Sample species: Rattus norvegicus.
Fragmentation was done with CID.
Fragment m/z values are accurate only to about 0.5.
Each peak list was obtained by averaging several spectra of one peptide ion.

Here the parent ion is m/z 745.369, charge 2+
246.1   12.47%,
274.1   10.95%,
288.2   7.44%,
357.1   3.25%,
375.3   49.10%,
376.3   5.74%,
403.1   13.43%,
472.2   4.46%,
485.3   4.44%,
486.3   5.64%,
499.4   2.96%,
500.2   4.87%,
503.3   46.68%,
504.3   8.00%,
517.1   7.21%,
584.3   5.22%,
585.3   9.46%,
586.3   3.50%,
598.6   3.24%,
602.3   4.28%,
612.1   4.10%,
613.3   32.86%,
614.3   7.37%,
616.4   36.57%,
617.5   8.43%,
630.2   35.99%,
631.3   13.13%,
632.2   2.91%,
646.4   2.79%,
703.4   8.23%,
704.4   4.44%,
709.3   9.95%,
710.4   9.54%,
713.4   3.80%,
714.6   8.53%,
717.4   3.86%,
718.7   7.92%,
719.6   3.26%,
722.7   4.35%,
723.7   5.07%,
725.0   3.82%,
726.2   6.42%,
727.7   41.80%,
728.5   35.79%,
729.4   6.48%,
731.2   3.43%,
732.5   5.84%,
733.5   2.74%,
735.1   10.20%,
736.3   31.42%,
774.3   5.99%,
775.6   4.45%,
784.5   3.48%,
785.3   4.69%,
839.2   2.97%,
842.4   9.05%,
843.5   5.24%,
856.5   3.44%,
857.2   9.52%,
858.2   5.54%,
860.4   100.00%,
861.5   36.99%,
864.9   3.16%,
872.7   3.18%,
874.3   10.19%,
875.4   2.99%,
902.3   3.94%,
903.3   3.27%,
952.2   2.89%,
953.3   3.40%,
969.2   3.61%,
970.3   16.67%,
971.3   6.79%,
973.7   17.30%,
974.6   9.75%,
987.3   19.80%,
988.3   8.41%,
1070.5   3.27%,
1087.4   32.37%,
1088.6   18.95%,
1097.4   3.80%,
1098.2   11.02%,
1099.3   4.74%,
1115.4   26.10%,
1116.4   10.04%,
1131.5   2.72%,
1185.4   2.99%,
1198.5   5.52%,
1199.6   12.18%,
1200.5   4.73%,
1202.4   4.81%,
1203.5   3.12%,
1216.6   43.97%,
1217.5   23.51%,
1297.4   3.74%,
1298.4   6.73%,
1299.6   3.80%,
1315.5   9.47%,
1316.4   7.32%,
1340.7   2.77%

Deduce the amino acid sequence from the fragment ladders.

The precursor's neutral mass is 1488.723 Da, given m/z 745.369 and charge 2+.

y fragments, read from the C-terminus, starting with one water and one proton (19.018):
y2 288.2: +269.2 = a gap, perhaps L/I + R
y3 375.3: +87.1 = S
y4 503.3: +128.0 = K/Q
y5 616.4: +113.1 = L/I
y7 860.4: +244.0 = a gap, perhaps D + E, or F + P, or L/I + M, or M(+15.99) + P
y8 973.7: +113.3 = L/I
y9 1087.4: +113.7 = N
y10 1216.6: +129.2 = E
Last y ion to MH+: 273.1 = a gap, perhaps S + W

The b series is read from the N-terminus and starts from a proton (1.007):
b2 274.1: +273.1 = a gap, perhaps S + W
b3 403.1: +129.0 = E
b4 517.1: +114.0 = N
b5 630.2: +113.1 = L/I
b7 874.3: +244.1 = a gap, perhaps D + E, or F + P, or L/I + M, or M(+15.99) + P
b8 987.3: +113.0 = L/I
b9 1115.4: +128.1 = K/Q
b10 1202.4: +87.0 = S
b11 1315.5: +113.1 = L/I
From the final b ion to the whole peptide (MH+ minus water): 156.2 = R

Putting the steps together: <gap 273.1>ENL<gap 244.1>L(K/Q)SLR. This is not a full sequence. L is written for L/I.

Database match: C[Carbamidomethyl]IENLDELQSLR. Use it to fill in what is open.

- C[Carbamidomethyl]I: calculated 273.115, observed 273.1
- DE: calculated 244.070, observed 244.1
The peptide's calculated mass is 1488.724 Da.

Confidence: 99%
Fragment assignments:
288.2 → y2
375.3 → y3
503.3 → y4
616.4 → y5
860.4 → y7
973.7 → y8
1087.4 → y9
1216.6 → y10
274.1 → b2
403.1 → b3
517.1 → b4
630.2 → b5
874.3 → b7
987.3 → b8
1115.4 → b9
1202.4 → b10
1315.5 → b11
357.1 → y3-H2O
485.3 → y4-H2O
486.3 → y4-NH3
842.4 → y7-H2O
1070.5 → y9-NH3
1198.5 → y10-H2O
1199.6 → y10-NH3
500.2 → b4-NH3
612.1 → b5-H2O
613.3 → b5-NH3
857.2 → b7-NH3
970.3 → b8-NH3
1097.4 → b9-H2O
1185.4 → b10-NH3
246.1 → a2
602.3 → a5
736.3 → precursor-H2O++
376.3 → y3 iso1
504.3 → y4 iso1
614.3 → b5-NH3 iso1
617.5 → y5 iso1
631.3 → b5 iso1
858.2 → b7-NH3 iso1
861.5 → y7 iso1
875.4 → b7 iso1
971.3 → b8-NH3 iso1
974.6 → y8 iso1
988.3 → b8 iso1
1088.6 → y9 iso1
1116.4 → b9 iso1
1200.5 → y10-NH3 iso1
1203.5 → b10 iso1
1217.5 → y10 iso1
1316.4 → b11 iso1